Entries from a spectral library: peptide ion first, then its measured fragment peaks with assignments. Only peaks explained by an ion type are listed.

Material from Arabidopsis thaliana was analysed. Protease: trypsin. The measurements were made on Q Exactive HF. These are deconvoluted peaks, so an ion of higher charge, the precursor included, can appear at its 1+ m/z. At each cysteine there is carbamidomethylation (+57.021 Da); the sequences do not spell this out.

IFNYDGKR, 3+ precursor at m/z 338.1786
{84.08, 3} [K-17 immonium]
{86.10, 100} [L/I immonium]
{87.06, 1} [N immonium]
{88.04, 6} [D immonium]
{120.08, 86} [F immonium]
{136.08, 13} [Y immonium]
{175.12, 14} [y1]
{180.62, 13} [y3^2]
{233.16, 12} [a2]
{234.12, 5} [int(FN-28)]
{250.12, 9} [int(NY-28)]
{261.16, 2} [b2]
{262.12, 18} [int(FN)]
{278.11, 2} [int(NY)]
{360.23, 22} [y3]
{475.26, 24} [y4]
{638.33, 48} [y5]
{735.34, 14} [y6-17]
{752.37, 36} [y6]
{882.41, 13} [y7-17]
{899.44, 29} [y7]
Estimated confidence: 99%

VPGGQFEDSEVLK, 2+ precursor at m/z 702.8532
{101.07, 2} [Q immonium]
{102.06, 1} [E immonium]
{120.08, 3} [F immonium]
{129.10, 11} [y1-18]
{130.09, 4} [y1-17]
{147.11, 11} [y1]
{155.08, 4} [int(PG)]
{169.13, 7} [a2]
{185.16, 5} [int(VL-28)]
{186.09, 1} [int(GQ)]
{197.13, 5} [b2]
{212.10, 3} [int(PGG)]
{213.16, 6} [int(VL)]
{242.19, 2} [y2-18]
{243.11, 2} [int(GGQ)]
{254.15, 2} [b3]
{260.20, 9} [y2]
{311.17, 2} [b4]
{340.16, 6} [int(PGGQ)]
{342.20, 1} [int(EVL)]
{359.26, 3} [y3]
{439.23, 3} [b5]
{487.23, 1} [int(PGGQF)]
{488.31, 1} [y4]
{575.34, 4} [y5]
{586.30, 1} [b6]
{616.27, 2} [int(PGGQFE)]
{690.37, 3} [y6]
{819.41, 4} [y7]
{830.36, 2} [b8]
{966.48, 10} [y8]
{1028.44, 1} [b10-18]
{1046.44, 9} [b10]
{1077.51, 1} [y9-17]
{1145.50, 6} [b11]
{1151.55, 5} [y10]
{1208.58, 17} [y11]
{1287.61, 6} [y12-18]
{1305.63, 100} [y12]
Estimated confidence: 99%

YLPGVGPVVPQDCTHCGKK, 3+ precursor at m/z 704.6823
{147.11, 2} [y1]
{155.08, 13} [int(PG)]
{169.13, 1} [int(PV-28)]
{197.13, 3} [int(PV)]
{226.12, 1} [int(PQ)]
{249.16, 20} [a2]
{254.15, 14} [int(PGV)]
{277.15, 5} [b2]
{296.20, 2} [int(PVV)]
{311.17, 7} [int(PGVG)]
{341.14, 1} [int(PQD)]
{353.22, 5} [int(VGPV)]
{408.22, 1} [int(PGVGP)]
{492.26, 2} [y4]
{507.29, 8} [int(PGVGPV)]
{629.32, 1} [y5]
{730.36, 1} [y6]
{841.41, 3} [y15^2]
{890.40, 3} [y7]
{1212.51, 2} [y10-18]
{1230.53, 75} [y10]
{1329.61, 10} [y11]
{1525.72, 17} [y13]
{1564.72, 2} [y14-18]
{1582.75, 26} [y14]
{1738.83, 12} [y16]
{1817.87, 7} [y17-18]
{1835.89, 100} [y17]
Estimated confidence: 99%

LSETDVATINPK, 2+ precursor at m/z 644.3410
{102.06, 22} [E immonium]
{129.10, 36} [y1-18]
{130.09, 9} [y1-17]
{147.11, 30} [y1]
{173.13, 43} [a2]
{183.11, 34} [b2-18]
{201.12, 45} [b2]
{226.15, 13} [y2-18]
{244.17, 100} [y2]
{312.15, 32} [b3-18]
{318.13, 11} [int(SET)]
{341.18, 15} [y3-17]
{358.21, 52} [y3]
{387.19, 9} [int(TDVA)]
{433.16, 13} [int(SETD)]
{471.29, 14} [y4]
{546.24, 11} [b5]
{572.34, 45} [y5]
{742.45, 44} [y7]
{857.47, 58} [y8]
{930.48, 17} [b9]
{958.52, 69} [y9]
{1087.56, 38} [y10]
{1156.58, 19} [y11-18]
{1174.59, 42} [y11]
Estimated confidence: 99%

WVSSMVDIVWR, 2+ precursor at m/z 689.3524
{104.05, 2} [M immonium]
{159.09, 24} [W immonium]
{159.11, 11} [int(VS-28)]
{175.12, 9} [y1]
{185.16, 7} [int(IV-28)]
{187.11, 6} [int(VS)]
{213.16, 3} [int(IV)]
{258.16, 74} [a2]
{286.15, 19} [b2]
{344.17, 2} [y2-17]
{361.20, 4} [y2]
{373.19, 3} [b3]
{442.21, 1} [b4-18]
{460.27, 4} [y3]
{573.35, 13} [y4]
{787.45, 14} [y6]
{1005.52, 14} [y8]
{1074.55, 2} [y9-18]
{1092.55, 100} [y9]
{1191.62, 11} [y10]
Estimated confidence: 99%

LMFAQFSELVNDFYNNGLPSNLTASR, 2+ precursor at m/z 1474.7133
{217.14, 2} [a2]
{219.11, 1} [int(FA)]
{245.13, 4} [b2]
{262.15, 6} [y2]
{333.19, 7} [y3]
{347.17, 7} [int(FAQ)]
{350.15, 1} [int(MFA)]
{392.20, 5} [b3]
{434.24, 11} [y4]
{463.24, 4} [b4]
{477.23, 1} [int(FSEL)]
{478.21, 3} [int(MFAQ)]
{494.24, 2} [int(FAQF)]
{547.32, 4} [y5]
{574.27, 2} [b5-17]
{591.30, 6} [b5]
{721.34, 2} [b6-17]
{738.36, 7} [b6]
{748.39, 3} [y7]
{807.38, 2} [b7-18]
{827.44, 2} [y8-18]
{828.42, 4} [y8-17]
{845.45, 100} [y8]
{936.43, 5} [b8-18]
{954.44, 7} [b8]
{958.53, 6} [y9]
{1015.55, 14} [y10]
{1049.51, 3} [b9-18]
{1053.51, 2} [y19-18^2]
{1067.52, 8} [b9]
{1112.56, 1} [y11-17]
{1129.60, 11} [y11]
{1148.58, 2} [b10-18]
{1166.59, 5} [b10]
{1226.61, 3} [y12-17]
{1243.64, 16} [y12]
{1263.61, 1} [b11-17]
{1389.68, 2} [y13-17]
{1395.66, 2} [b12]
{1406.70, 14} [y13]
{1536.74, 2} [y14-17]
{1542.72, 1} [b13]
{1553.77, 13} [y14]
{1651.76, 2} [y15-17]
{1668.80, 12} [y15]
{1765.82, 4} [y16-17]
{1782.84, 20} [y16]
{1864.89, 2} [y17-17]
{1881.92, 10} [y17]
{1977.96, 2} [y18-17]
{1994.99, 13} [y18]
{2085.98, 2} [b18-18]
{2106.03, 1} [y19-18]
{2124.03, 5} [y19]
{2193.06, 2} [y20-18]
{2211.07, 12} [y20]
{2341.12, 1} [y21-17]
{2358.15, 6} [y21]
Estimated confidence: 99%